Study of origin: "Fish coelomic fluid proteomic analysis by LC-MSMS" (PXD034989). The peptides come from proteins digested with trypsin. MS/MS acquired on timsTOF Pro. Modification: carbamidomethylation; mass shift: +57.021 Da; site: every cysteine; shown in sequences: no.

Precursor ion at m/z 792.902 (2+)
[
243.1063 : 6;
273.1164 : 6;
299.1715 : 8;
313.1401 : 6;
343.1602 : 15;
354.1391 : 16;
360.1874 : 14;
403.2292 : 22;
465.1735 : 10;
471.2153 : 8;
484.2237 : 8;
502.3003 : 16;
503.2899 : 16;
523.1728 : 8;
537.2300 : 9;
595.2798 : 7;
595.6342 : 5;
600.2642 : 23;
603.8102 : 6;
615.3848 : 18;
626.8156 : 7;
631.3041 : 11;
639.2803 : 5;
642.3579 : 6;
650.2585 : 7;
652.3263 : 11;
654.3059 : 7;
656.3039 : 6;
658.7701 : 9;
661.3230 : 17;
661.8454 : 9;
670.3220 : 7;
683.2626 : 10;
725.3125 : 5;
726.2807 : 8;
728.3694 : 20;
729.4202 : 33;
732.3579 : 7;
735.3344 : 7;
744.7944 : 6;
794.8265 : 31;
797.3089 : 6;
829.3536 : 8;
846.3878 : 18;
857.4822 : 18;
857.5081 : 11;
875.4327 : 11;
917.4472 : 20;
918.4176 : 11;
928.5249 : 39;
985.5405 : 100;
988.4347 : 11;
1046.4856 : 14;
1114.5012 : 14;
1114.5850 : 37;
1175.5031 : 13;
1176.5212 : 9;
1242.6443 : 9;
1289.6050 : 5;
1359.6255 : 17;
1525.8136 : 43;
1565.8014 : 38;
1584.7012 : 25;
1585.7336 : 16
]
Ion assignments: 403.2292 = y3 | 502.3003 = y4 | 615.3848 = y5 | 729.4202 = y6 | 857.4822 = y7 | 928.5249 = y8 | 985.5405 = y9 | 1114.5850 = y10 | 1242.6443 = y11 | 343.1602 = b3 | 471.2153 = b4 | 600.2642 = b5 | 273.1164 = y2-NH3 | 670.3220 = y12-NH3 2+ | 639.2803 = b6-H2O
ID: VENQEGAQNLVIDR
Chance of being right: 99%
PTMs: none
Chemical formula: C65H109N21O25
Protein: Adenylyl cyclase-associated protein (cap1, A0A8C9XIH5)
Stretches of unproven order: V1-N3, I12-R14